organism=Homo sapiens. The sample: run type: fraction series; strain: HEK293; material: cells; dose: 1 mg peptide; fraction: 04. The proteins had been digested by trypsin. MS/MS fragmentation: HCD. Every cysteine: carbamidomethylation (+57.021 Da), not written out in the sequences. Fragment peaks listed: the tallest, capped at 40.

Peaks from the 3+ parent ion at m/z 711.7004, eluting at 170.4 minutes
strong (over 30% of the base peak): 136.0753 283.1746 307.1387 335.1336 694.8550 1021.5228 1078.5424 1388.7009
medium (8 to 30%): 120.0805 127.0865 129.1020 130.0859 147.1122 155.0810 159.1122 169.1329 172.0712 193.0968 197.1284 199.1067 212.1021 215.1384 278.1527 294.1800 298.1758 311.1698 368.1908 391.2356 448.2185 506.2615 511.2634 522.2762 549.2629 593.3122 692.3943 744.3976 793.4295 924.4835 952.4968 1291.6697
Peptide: [Carbamyl]-AGYITPVPGGVGPMTVAMLMK
Conf.: 99%
Calculated monoisotopic mass: 2132.0832 Da
Precursor mass error: -1.8 ppm
Share of listed intensity explained: 85%
Bond coverage: 14 of 20
From protein: Bifunctional methylenetetrahydrofolate dehydrogenase/cyclohydrolase, mitochondrial (MTHFD2, P13995)
Species: Homo sapiens
Observed mass: 2132.079 Da
Fragment assignments: internal-PG-CO = 127.09 | y1-H2O = 129.10 | y1-NH3 = 130.09 | Y immonium = 136.08 | y1 = 147.11 | internal-PG = 155.08 | internal-PV-CO = 169.13 | b2 = 172.07 | internal-PV = 197.13 | internal-TP = 199.11 | internal-PGG = 212.10 | internal-IT = 215.14 | y2 = 278.15 | internal-PVP = 294.18 | internal-TPV = 298.18 | a3 = 307.14 | internal-VPGG = 311.17 | b3 = 335.13 | internal-PGGVG = 368.19 | y3 = 391.24 | b4 = 448.22 | y9++ = 511.26 | y4 = 522.28 | b5 = 549.26 | y5 = 593.31 | y14++ = 694.86 | y15++ = 744.40 | y7 = 793.43 | y9 = 1021.52 | y10 = 1078.54 | y14 = 1388.70